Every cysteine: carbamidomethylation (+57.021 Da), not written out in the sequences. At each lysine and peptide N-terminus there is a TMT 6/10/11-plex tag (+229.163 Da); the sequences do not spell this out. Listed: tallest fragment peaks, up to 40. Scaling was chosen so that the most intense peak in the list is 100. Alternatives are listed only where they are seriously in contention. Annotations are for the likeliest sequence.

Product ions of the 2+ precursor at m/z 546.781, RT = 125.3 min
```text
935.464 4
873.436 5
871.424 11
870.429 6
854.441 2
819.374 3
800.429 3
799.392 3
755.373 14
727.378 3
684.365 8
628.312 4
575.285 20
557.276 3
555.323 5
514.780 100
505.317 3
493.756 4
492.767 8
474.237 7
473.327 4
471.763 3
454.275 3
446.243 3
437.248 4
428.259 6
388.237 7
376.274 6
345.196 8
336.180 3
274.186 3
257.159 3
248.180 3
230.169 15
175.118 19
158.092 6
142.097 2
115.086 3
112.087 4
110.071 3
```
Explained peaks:
112.087,imm(R-NH3)
158.092,y(1)-NH3
175.118,y(1)
230.169,intact tag
257.159,y(2)-NH3
274.186,y(2)
345.196,b(1)
446.243,a(2)
454.275,y(4)-CH4SO
474.237,b(2)
514.780,p-CH4SO++
555.323,y(5)-CH4SO
557.276,b(3)-H2O
575.285,b(3)
684.365,y(6)-CH4SO
755.373,b(5)-CH4SO
819.374,b(5)
854.441,b(6)-CH4SO
Call: DETPM(ox)VR [98%]
Modified residues: oxidation on M5; Theoretical neutral mass: 1091.5484 Da; Matched intensity: 70%; Backbone bonds with an ion: 5 of 6; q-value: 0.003; Source protein: Phosphatase PP2A regulatory subunit A/Splicing factor 3B subunit 1-like HEAT repeat domain-containing protein (CHLRE_11g477300v5, A0A2K3D8G0); Location: 173-179; Taxon: Chlamydomonas reinhardtii; Residues the ladder does not order: P4-M5

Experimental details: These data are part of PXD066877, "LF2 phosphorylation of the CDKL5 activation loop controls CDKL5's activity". The material is from Chlamydomonas reinhardtii. Recorded for this sample: method: TMT 6-plex, Q Exactive Plus. Proteins were digested with trypsin. Which fragmentation method? HCD.